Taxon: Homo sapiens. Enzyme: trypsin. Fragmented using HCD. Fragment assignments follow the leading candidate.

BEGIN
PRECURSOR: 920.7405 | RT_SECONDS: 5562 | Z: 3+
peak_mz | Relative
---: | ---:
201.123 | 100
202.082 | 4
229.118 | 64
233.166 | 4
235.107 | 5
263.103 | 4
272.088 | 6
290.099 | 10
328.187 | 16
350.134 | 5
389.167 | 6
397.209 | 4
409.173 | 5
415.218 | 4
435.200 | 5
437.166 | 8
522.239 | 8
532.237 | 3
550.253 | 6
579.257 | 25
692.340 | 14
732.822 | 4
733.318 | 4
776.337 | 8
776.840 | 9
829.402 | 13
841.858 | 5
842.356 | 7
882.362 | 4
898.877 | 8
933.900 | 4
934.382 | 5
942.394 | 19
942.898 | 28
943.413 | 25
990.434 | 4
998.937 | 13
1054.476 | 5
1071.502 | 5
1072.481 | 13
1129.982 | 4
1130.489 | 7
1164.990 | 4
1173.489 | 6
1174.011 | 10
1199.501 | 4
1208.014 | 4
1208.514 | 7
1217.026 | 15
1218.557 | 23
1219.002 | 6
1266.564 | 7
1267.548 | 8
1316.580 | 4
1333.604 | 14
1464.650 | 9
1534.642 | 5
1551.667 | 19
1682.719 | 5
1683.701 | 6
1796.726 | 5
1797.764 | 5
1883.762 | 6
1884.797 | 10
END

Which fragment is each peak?
y3 +C(cam)QK 435.20
y4 +S 522.24
y5 +G 579.26
y6 +L 692.34
y7 +H 829.40
y9 +QN 1071.50
y10 +F 1218.56
y11 +D 1333.60
y12 +M 1464.65
y12^2 732.82
y13 +S 1551.67
y13^2 776.34
y14 +M 1682.72
y14^2 841.86
y15 +N 1796.73
y15^2 898.88
y16 +S 1883.76
y16^2 942.39
y17^2 +L 998.94
y18^2 +F 1072.48
y19^2 +D 1129.98
y20^2 +S 1173.49
y21^2 +S 1217.03
y22^2 +V 1266.56
b2 +DI 229.12
b3 +V 328.19
b4 +S 415.22
y9-NH3 1054.48
y11-NH3 1316.58
y13-NH3 1534.64
y16-NH3^2 933.90
y17-NH3^2 990.43
y20-NH3^2 1164.99
y21-H2O^2 1208.01
y21-NH3^2 1208.51
b4-H2O 397.21
a2 201.12
int(SN) 202.08
int(DF-CO) 235.11
int(DF) 263.10
int(SSD-H2O) 272.09
int(SSD) 290.10
int(SDF) 350.13
int(VSSD) 389.17
int(SSDF) 437.17
y12^2 M+1 733.32
y13^2 M+1 776.84
y14^2 M+1 842.36
y16^2 M+1 942.90
y19^2 M+1 1130.49

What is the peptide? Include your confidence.
  DIVSSDFLSNMSMDFQNHLGSC(cam)QK: 0.99

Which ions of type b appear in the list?
b2, b3 and b4.

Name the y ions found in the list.
y3, y4, y5, y6, y7, y9, y10, y11, y12, y13, y14, y15, y16, y17, y18, y19, y20, y21 and y22.